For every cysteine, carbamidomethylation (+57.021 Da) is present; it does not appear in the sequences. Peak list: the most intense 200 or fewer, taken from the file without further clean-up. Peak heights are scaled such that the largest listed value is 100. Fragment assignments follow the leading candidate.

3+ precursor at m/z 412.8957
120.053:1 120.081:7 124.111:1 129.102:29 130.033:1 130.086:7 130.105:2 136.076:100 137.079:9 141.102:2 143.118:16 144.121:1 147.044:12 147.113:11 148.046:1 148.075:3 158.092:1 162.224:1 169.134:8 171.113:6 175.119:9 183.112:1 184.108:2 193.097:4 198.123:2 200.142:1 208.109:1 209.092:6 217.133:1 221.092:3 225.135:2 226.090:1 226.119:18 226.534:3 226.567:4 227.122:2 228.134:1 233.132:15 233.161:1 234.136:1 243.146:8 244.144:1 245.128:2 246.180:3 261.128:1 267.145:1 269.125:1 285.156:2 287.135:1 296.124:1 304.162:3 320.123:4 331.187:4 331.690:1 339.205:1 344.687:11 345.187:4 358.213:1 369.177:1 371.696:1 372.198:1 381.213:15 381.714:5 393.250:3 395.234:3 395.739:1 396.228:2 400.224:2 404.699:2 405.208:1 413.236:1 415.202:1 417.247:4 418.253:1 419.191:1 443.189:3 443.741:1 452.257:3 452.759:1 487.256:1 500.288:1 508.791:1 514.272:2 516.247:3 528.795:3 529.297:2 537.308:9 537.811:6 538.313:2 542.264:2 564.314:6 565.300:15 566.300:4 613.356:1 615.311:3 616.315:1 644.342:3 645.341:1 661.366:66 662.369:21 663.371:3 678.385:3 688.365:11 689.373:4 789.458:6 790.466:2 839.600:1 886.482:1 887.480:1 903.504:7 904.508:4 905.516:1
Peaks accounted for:
y1+: 175.12
y2+: 304.16
y3+: 417.25
y4+: 564.31
y5+: 661.37
y5++: 331.19
y6+: 789.46
y6++: 395.23
y7+: 903.50
y7++: 452.26
y9++: 537.31
b2+: 221.09
y1-NH3+: 158.09
y2-NH3+: 287.14
y5-NH3+: 644.34
y7-NH3+: 886.48
y7-NH3++: 443.74
y8-NH3++: 500.29
y9-NH3++: 528.80
a2+: 193.10
internal-GL-CO: 143.12
internal-GL: 171.11
internal-PF-CO: 217.13
internal-LN: 228.13
internal-NK: 243.15
internal-PF: 245.13
internal-GLN: 285.16
internal-PFI: 358.21
internal-PFIE: 487.26
F immonium: 120.08
Y immonium: 136.08
Y immonium M+1: 137.08
internal-GL-CO M+1: 144.12
y5++ M+1: 331.69
y6++ M+1: 395.74
y3+ M+1: 418.25
y7++ M+1: 452.76
y9-NH3++ M+1: 529.30
y9++ M+1: 537.81
y9++ M+2: 538.31
y5-NH3+ M+1: 645.34
y5+ M+1: 662.37
y5+ M+2: 663.37
y6+ M+1: 790.47
y7-NH3+ M+1: 887.48
y7+ M+1: 904.51
y7+ M+2: 905.52
Best match: YGLNKPFIER (99%)
Formula: C58H89N15O15
Monoisotopic mass: 1235.6663 Da
Precursor mass error: -0.8 ppm
Matched intensity: 57%
Species: Fervidobacterium pennivorans
Observed mass: 1235.665 Da
Order taken from the database: none

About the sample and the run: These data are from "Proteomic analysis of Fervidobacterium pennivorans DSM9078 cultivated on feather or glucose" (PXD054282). Derived from Fervidobacterium pennivorans DSM 9078. Digested with trypsin. Analysis was carried out on Orbitrap Exploris 480.